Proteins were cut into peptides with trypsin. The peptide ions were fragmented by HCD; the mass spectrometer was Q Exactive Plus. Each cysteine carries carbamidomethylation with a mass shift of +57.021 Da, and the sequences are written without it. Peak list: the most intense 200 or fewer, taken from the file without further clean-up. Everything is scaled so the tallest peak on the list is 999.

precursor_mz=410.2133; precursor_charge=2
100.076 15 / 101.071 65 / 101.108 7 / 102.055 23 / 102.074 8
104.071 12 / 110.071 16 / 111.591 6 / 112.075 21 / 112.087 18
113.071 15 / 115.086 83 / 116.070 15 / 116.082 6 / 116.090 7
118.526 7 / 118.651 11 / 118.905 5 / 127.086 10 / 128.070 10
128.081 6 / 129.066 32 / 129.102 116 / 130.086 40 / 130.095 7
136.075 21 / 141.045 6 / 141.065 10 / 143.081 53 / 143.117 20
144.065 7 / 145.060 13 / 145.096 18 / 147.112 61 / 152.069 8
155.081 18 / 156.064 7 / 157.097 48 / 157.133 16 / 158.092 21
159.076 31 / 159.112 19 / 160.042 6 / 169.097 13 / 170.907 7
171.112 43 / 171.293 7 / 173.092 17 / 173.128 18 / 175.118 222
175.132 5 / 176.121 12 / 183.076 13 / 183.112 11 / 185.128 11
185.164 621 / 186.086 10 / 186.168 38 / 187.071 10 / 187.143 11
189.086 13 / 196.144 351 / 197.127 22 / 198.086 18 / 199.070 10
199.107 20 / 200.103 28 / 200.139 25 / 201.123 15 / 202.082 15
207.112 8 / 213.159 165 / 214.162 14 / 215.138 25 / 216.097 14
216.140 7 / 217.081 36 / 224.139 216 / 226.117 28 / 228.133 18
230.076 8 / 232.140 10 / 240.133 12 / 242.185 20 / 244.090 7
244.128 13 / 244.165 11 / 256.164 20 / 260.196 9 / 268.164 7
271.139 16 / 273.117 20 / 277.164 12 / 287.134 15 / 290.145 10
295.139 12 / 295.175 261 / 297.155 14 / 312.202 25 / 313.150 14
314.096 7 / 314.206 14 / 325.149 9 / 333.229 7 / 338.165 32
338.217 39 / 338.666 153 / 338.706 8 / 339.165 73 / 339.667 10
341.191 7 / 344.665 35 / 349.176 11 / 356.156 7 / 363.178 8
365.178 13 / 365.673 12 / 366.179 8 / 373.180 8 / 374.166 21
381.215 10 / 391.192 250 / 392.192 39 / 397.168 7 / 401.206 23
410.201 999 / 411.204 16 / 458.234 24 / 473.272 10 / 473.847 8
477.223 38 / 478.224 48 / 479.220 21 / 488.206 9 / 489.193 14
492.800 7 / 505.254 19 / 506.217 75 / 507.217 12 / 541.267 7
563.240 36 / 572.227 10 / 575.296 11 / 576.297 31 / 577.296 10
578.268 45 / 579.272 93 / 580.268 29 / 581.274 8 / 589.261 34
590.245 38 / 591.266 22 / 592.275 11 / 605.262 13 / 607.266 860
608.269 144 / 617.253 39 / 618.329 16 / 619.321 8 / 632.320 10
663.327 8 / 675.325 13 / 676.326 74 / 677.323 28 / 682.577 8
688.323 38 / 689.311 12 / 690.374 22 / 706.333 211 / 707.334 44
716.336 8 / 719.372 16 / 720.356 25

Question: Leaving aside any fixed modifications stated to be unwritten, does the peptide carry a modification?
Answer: No modifications to list.

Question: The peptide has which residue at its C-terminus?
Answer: Arginine (R)

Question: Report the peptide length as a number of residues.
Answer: The peptide has 7 residues.

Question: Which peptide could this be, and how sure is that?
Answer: IVTDTDR
Match probability: 99%
Also possible: none

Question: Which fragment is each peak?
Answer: y5 = 607.266, a2 = 185.164, y3 = 391.192, y1 = 175.118, y6 = 706.333, b2 = 213.159, y5 M+1 = 608.269, y4 = 506.217, y6 M+1 = 707.334, y3 M+1 = 392.192, a2 M+1 = 186.168, y5-NH3 = 590.245, y6-H2O = 688.323, int TD = 217.081, y6-H2O++ = 344.665, y5-H2O = 589.261, prec-H2O++ = 401.206, y3-NH3 = 374.166, y1-NH3 = 158.092, y2-NH3 = 273.117, imm. R-NH3 = 112.087, int VT-CO = 173.128, int VT = 201.123, b2 M+1 = 214.162, y4-NH3 = 489.193, b3 = 314.206, int TD-CO = 189.086, y1 M+1 = 176.121, y6-NH3 = 689.311, y4 M+1 = 507.217, int VT-H2O = 183.112, y2 = 290.145, int TD-H2O = 199.070, y4-H2O = 488.206, y3-H2O = 373.180
Likely interfering peptide: AAPTNMGR [z=2] - b2 = 143.081, y2 = 232.140, b3 = 240.133, y3 = 363.178, y4 = 477.223, y5 = 578.268, y6 = 675.325